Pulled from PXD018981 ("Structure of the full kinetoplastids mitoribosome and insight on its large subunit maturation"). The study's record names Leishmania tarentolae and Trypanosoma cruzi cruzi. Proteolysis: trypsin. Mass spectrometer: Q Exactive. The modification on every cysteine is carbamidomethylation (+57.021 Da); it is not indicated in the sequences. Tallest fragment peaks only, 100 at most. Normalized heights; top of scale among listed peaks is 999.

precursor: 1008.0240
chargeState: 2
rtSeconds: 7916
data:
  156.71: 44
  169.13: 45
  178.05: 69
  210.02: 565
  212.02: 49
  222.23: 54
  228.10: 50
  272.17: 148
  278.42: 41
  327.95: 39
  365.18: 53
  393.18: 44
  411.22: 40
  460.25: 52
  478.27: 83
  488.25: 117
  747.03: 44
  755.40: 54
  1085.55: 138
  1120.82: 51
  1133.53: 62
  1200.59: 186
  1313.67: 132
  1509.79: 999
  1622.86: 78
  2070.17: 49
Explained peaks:
228.10  b3-18
272.17  y2
365.18  a4
393.18  b4
488.25  b5-18
755.40  y14^2
1085.55  y10
1200.59  y11
1313.67  y12
1509.79  y14
1622.86  y15
Candidates, best first:
1. GTSFLPVIDTAENEAVVPR [90%]
Modified residues: none | Calculated mass: 2014.0371 Da | Precursor mass error: -1.8 ppm | Explained intensity: 61% | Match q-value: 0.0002 | Source protein: Transketolase-like pyrimidine-binding domain-containing protein (ECC02_003655, A0A7J6YAD1) | Position in protein: 858-876 | Neutral mass: 2014.033 Da | Order taken from the database: G1-F4, P6-V7, T10-V17, P18-R19